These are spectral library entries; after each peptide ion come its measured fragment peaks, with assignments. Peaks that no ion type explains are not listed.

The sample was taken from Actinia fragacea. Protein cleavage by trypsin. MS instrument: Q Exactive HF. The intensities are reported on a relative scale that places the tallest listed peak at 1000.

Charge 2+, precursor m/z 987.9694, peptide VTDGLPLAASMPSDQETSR
175.119|83 [y1]
183.149|110 [int(LP-CO)]
201.123|85 [b2]
211.144|141 [int(LP)]
274.103|84 [int(TDG)]
282.180|167 [int(PLA)]
286.139|77 [int(DGL)]
298.138|46 [b3-H2O]
353.217|158 [int(PLAA)]
363.198|52 [y3]
373.170|187 [b4]
387.187|224 [int(TDGL)]
440.248|86 [int(PLAAS)]
458.260|281 [a5]
468.243|77 [b5-H2O]
486.253|155 [b5]
620.297|136 [y5]
745.351|180 [y14 2+]
919.407|788 [y8]
1050.450|169 [y9]
1137.479|425 [y10]
1208.519|447 [y11]
1279.558|382 [y12]
1392.637|70 [y13]
1471.670|61 [y14-H2O]
1489.690|1000 [y14]
P(correct): 0.90

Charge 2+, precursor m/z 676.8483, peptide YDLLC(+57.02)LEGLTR
102.055|81 [imm(E)]
133.043|96 [imm(C(cam))]
136.075|1000 [imm(Y)]
175.118|286 [y1]
251.102|104 [a2]
279.097|408 [b2]
392.181|222 [b3]
446.271|195 [y4]
575.314|234 [y5]
688.397|253 [y6]
848.427|822 [y7]
961.511|404 [y8]
1074.593|149 [y9]
1189.615|79 [y10]
P(correct): 0.99

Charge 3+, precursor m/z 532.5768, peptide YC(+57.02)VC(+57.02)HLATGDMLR
104.053|33 [imm(M)]
110.071|129 [imm(H)]
133.043|59 [imm(C(cam))]
136.075|1000 [imm(Y)]
175.119|150 [y1]
232.110|93 [int(C(+57.02)V-CO)]
251.150|46 [int(HL)]
260.105|52 [int(C(+57.02)V)]
296.105|35 [a2]
298.096|87 [int(C(+57.02)H)]
324.101|85 [b2]
360.632|44 [b5 2+]
397.164|79 [int(VC(+57.02)H)]
411.178|30 [int(C(+57.02)HL)]
419.242|147 [y3]
420.135|46 [int(C(+57.02)VC(+57.02))]
507.261|75 [y9 2+]
557.193|56 [int(C(+57.02)VC(+57.02)H)]
587.277|82 [y10 2+]
591.290|105 [y5]
692.335|184 [y6]
716.823|95 [y12 2+]
720.255|42 [b5]
763.374|369 [y7]
876.458|194 [y8]
1013.515|95 [y9]
1173.543|43 [y10]
P(correct): 0.99